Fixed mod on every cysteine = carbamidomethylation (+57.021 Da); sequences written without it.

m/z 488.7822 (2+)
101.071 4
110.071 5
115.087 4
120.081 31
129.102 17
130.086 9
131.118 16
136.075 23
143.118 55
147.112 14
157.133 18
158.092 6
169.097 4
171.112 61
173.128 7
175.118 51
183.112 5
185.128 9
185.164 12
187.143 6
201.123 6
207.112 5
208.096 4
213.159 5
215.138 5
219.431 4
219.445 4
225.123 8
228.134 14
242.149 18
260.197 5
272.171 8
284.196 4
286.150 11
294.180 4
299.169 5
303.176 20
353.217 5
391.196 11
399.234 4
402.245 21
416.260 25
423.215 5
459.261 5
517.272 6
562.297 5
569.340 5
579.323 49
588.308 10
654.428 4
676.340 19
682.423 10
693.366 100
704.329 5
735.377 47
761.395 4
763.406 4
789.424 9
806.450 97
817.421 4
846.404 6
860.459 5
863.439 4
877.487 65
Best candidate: VALNYLQR (almost certain, 99%)
Chemical formula: C44H73N13O12 | Theoretical neutral mass: 975.5502 Da | Error: -0.3 ppm | Explained intensity: 67% | Order not shown by the fragments: none
Matched peaks: 101.071 (imm(Q)), 136.075 (imm(Y)), 143.118 (a2), 157.133 (int. AL-CO), 158.092 (y1-NH3), 171.112 (b2), 175.118 (y1), 185.128 (int. AL), 228.134 (int. LN), 242.149 (int. LQ), 284.196 (b3), 286.150 (y2-NH3), 299.169 (int. ALN), 303.176 (y2), 391.196 (int. LNY), 399.234 (y3-NH3), 416.260 (y3), 562.297 (y4-NH3), 579.323 (y4), 676.340 (y5-NH3), 693.366 (y5), 789.424 (y6-NH3), 806.450 (y6), 860.459 (y7-NH3), 877.487 (y7)

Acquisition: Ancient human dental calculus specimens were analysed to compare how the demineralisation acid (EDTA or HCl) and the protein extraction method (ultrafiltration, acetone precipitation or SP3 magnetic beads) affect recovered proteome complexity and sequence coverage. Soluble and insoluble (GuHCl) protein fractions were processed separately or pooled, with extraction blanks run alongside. Experimental condition: organism: Homo sapiens; material: ancient dental calculus; protein fraction: insoluble (GuHCl). The proteins underwent trypsin digestion.